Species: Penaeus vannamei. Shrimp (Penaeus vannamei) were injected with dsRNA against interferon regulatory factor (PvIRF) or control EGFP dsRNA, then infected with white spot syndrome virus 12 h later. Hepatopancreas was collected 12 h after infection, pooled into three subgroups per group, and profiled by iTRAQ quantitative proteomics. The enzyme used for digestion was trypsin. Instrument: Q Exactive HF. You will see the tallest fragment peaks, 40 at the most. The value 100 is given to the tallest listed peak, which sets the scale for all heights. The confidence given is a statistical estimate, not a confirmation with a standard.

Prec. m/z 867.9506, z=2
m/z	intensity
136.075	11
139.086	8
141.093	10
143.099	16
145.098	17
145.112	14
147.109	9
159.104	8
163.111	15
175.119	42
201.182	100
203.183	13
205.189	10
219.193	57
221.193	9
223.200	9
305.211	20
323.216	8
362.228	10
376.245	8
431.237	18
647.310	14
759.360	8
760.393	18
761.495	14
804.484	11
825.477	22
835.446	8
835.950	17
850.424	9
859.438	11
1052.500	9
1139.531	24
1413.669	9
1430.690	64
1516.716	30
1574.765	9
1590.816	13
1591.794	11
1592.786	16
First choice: (+304.21)-KYSYELSEQQR
ID confidence: tentative
Other candidates: K(+304.21)YSYELSEQQR, tentative
Measured neutral mass: 1733.887 Da
Peak assignments (first sequence):
| m/z | ion |
|---|---|
| 136.075 | immonium Y |
| 175.119 | y1 |
| 305.211 | whole tag |
| 431.237 | y3 |
| 647.310 | y5 |
| 760.393 | y6 |
| 859.438 | precursor-NH3^2 |
| 1052.500 | y8 |
| 1139.531 | y9 |